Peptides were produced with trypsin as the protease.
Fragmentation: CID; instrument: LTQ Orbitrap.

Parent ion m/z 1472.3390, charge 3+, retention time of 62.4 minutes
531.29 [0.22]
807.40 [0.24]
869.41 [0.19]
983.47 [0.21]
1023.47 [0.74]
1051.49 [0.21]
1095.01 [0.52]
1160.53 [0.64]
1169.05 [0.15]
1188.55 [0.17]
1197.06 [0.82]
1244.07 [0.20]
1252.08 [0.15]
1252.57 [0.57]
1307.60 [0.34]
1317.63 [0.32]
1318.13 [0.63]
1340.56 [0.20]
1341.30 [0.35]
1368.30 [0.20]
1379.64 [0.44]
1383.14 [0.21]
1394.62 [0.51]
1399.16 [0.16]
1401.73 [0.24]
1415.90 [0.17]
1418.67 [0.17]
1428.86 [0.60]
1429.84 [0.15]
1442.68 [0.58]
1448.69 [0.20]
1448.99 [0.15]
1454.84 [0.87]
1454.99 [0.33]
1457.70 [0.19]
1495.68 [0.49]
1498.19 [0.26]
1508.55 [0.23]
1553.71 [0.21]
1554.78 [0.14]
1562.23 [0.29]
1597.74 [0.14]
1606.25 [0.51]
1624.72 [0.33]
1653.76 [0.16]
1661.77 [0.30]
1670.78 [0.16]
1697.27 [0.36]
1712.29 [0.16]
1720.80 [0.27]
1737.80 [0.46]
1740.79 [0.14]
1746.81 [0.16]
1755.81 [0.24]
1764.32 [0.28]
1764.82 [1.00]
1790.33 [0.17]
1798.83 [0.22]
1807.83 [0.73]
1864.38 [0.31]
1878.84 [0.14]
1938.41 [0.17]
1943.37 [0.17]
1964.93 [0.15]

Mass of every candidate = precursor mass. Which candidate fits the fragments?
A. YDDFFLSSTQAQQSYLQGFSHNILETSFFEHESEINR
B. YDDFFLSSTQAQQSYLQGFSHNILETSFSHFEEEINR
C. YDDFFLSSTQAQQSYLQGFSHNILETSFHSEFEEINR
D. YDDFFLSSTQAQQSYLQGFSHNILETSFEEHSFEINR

Candidate C. The number of matched b and y ions is 20 for A, 20 for B, 22 for C and 20 for D.

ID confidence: firm
Assigned peaks: y30++ 13C = 1764.82; y20++ = 1197.06; y8+ = 1023.47; y31++ = 1807.83; y9+ = 1160.53; y22++ 13C = 1318.13; y24++ = 1442.68; y21-NH3++ = 1252.57; y18++ = 1095.01; y27++ = 1606.25; y11+ = 1394.62; y12+ = 1495.68; y14+ = 1737.80; y35+++ = 1379.64; y34+++ = 1341.30; y10+ = 1307.60; y13+ = 1624.72; y22++ = 1317.63; y32++ = 1864.38; y28-NH3++ = 1661.77; y26-NH3++ = 1562.23; y30++ = 1764.32; y29++ = 1720.80; y25-NH3++ = 1498.19; y6+ = 807.40; y30-NH3++ = 1755.81; y31-H2O++ = 1798.83; y4+ = 531.29; y17++ = 1051.49; y14++ = 869.41; y20-NH3++ = 1188.55; y29-NH3++ = 1712.29; y23++ = 1399.16; y21-H2O++ = 1252.08; y16+ = 1964.93; y27-NH3++ = 1597.74